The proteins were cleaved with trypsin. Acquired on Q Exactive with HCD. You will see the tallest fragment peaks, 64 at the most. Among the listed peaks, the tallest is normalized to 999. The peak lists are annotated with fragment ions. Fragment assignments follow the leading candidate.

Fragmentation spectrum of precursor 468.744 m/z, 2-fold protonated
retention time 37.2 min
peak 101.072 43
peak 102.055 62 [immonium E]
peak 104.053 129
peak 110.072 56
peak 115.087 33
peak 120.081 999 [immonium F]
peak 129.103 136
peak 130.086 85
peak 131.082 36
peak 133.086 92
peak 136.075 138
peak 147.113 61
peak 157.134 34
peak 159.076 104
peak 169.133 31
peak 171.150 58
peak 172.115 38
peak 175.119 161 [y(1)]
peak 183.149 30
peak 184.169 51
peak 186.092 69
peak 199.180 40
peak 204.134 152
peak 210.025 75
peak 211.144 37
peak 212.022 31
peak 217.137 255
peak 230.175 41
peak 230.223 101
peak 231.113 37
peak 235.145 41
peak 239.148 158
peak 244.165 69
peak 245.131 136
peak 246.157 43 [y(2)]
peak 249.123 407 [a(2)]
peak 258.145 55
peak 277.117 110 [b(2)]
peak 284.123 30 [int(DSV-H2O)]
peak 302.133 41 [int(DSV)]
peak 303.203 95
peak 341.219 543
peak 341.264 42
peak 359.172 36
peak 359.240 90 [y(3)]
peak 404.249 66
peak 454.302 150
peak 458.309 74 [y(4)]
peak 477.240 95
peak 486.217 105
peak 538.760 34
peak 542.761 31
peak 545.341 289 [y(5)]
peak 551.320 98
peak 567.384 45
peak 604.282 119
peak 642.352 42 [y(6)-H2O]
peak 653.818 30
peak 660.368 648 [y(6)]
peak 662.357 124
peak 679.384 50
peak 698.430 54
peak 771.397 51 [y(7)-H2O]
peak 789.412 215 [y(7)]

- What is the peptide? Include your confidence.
  FEDSVIAR
Probability: 99%

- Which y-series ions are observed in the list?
  y1, y2, y3, y4, y5, y6 and y7.

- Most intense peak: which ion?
  Assignment for m/z 120.081: immonium F, i.e. the immonium ion of phenylalanine.

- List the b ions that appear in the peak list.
  b2.

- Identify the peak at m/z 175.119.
  The m/z 175.119 peak is y(1), meaning the last residue (R), charge 1+.